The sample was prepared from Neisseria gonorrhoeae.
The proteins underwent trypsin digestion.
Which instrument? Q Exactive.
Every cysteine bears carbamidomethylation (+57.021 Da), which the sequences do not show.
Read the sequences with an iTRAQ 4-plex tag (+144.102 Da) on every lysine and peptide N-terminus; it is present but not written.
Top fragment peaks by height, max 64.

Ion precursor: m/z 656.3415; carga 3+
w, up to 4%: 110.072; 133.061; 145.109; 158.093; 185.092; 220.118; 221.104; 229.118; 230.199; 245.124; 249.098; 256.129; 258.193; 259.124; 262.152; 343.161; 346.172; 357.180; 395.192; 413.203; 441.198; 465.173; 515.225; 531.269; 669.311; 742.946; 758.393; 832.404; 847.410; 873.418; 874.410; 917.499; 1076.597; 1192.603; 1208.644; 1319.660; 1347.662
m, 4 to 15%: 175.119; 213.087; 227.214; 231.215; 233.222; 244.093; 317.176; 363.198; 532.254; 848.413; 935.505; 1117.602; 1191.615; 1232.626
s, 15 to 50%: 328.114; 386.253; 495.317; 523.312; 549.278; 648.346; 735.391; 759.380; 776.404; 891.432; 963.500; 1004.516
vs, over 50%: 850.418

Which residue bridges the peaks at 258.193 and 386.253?
Gap of 128.060 observed, consistent with residue mass 128.059 for glutamine (Q).

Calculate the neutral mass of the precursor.
Neutral mass = 3 × (m/z − 1.00728) = 1966.003 Da.

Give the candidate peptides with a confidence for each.
1) IQHPDDLLDQVWTSR (99%)

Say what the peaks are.
110.07: imm(H); 145.11: intact tag; 158.09: y(1)-NH3; 175.12: y(1); 185.09: int. PD-CO; 213.09: int. PD; 229.12: int. DL; 230.20: a(1); 244.09: int. DQ; 245.12: y(2)-NH3; 258.19: b(1); 262.15: y(2); 328.11: int. PDD; 343.16: int. DQV; 346.17: y(3)-NH3; 363.20: y(3); 386.25: b(2); 441.20: int. PDDL; 465.17: int. HPDD; 495.32: a(3); 523.31: b(3); 531.27: y(4)-H2O; 532.25: y(4)-NH3; 549.28: y(4); 648.35: y(5); 669.31: int. PDDLLD; 735.39: b(5); 758.39: y(6)-H2O; 759.38: y(6)-NH3; 776.40: y(6); 832.40: b(6)-H2O; 850.42: b(6); 873.42: y(7)-H2O; 874.41: y(7)-NH3; 891.43: y(7); 935.51: a(7); 963.50: b(7); 1004.52: y(8); 1117.60: y(9); 1191.62: b(9); 1232.63: y(10); 1319.66: b(10); 1347.66: y(11)

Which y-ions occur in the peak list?
y1, y2, y3, y4, y5, y6, y7, y8, y9, y10 and y11.

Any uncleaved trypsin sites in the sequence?
None.

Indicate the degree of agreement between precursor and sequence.
Theoretical m/z = 656.3416, thus error = -0.2 ppm.